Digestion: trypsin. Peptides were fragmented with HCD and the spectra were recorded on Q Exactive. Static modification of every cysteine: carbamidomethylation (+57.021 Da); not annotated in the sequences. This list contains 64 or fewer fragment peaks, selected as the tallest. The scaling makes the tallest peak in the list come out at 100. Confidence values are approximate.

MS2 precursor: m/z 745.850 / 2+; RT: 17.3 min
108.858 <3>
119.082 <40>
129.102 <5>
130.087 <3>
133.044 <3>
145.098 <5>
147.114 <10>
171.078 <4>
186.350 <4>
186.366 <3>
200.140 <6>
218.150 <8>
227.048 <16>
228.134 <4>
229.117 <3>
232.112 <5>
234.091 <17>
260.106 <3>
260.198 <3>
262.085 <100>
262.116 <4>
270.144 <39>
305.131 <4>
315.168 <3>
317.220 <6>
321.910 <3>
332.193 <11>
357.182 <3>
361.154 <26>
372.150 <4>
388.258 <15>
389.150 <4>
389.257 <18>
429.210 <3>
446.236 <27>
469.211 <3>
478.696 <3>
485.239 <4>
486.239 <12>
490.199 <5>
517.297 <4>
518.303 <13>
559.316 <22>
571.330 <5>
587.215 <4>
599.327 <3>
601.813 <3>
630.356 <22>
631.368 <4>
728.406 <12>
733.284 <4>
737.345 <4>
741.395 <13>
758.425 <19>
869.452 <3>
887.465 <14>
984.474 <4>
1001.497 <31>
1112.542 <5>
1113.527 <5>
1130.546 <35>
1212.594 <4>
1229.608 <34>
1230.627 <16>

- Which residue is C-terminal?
  Lysine, written K.

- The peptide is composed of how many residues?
  Number of residues: 13.

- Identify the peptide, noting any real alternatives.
  TCVENEQALNNAK
Confidence: confident

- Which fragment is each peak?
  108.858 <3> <?>
119.082 <40> <?>
129.102 <5> <y1-18>
130.087 <3> <y1-17>
133.044 <3> <imm. C(cam)>
145.098 <5> <?>
147.114 <10> <y1>
171.078 <4> <?>
186.350 <4> <?>
186.366 <3> <?>
200.140 <6> <y2-18>
218.150 <8> <y2>
227.048 <16> <?>
228.134 <4> <internal-LN>
229.117 <3> <internal-VE>
232.112 <5> <internal-CV-28>
234.091 <17> <a2>
260.106 <3> <internal-CV>
260.198 <3> <?>
262.085 <100> <b2>
262.116 <4> <?>
270.144 <39> <?>
305.131 <4> <?>
315.168 <3> <y3-17>
317.220 <6> <?>
321.910 <3> <?>
332.193 <11> <y3>
357.182 <3> <?>
361.154 <26> <b3>
372.150 <4> <internal-NEQ>
388.258 <15> <?>
389.150 <4> <internal-CVE>
389.257 <18> <?>
429.210 <3> <y4-17>
446.236 <27> <y4>
469.211 <3> <?>
478.696 <3> <?>
485.239 <4> <?>
486.239 <12> <?>
490.199 <5> <b4>
517.297 <4> <?>
518.303 <13> <?>
559.316 <22> <y5>
571.330 <5> <?>
587.215 <4> <b5-17>
599.327 <3> <?>
601.813 <3> <?>
630.356 <22> <y6>
631.368 <4> <?>
728.406 <12> <?>
733.284 <4> <b6>
737.345 <4> <precursor-17^2>
741.395 <13> <y7-17>
758.425 <19> <y7>
869.452 <3> <y8-18>
887.465 <14> <y8>
984.474 <4> <y9-17>
1001.497 <31> <y9>
1112.542 <5> <y10-18>
1113.527 <5> <y10-17>
1130.546 <35> <y10>
1212.594 <4> <y11-17>
1229.608 <34> <y11>
1230.627 <16> <?>

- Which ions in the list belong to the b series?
  b2, b3, b4 and b6.